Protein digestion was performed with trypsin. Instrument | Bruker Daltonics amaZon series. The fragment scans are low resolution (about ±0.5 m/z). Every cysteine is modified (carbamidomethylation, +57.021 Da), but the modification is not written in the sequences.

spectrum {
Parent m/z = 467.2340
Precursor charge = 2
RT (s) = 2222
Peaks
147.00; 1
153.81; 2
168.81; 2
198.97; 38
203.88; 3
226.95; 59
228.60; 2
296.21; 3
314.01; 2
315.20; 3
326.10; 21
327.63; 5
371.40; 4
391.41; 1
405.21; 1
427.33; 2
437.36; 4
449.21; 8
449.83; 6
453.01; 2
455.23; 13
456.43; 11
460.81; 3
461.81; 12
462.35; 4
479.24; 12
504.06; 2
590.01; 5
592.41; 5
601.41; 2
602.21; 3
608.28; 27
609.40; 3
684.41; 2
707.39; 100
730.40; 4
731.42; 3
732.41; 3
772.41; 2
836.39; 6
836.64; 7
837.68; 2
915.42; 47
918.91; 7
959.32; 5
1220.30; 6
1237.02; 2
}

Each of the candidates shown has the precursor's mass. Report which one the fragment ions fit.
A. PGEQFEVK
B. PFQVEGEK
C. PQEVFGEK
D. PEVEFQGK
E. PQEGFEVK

PEVEFQGK (D).

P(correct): 99%
Peak identities: 147.00 = y1; 198.97 = a2; 226.95 = b2; 315.20 = y3-17; 326.10 = b3; 455.23 = b4; 462.35 = y4-17; 479.24 = y4; 602.21 = b5; 608.28 = y5; 609.40 = y5 isotope; 707.39 = y6; 730.40 = b6; 836.39 = y7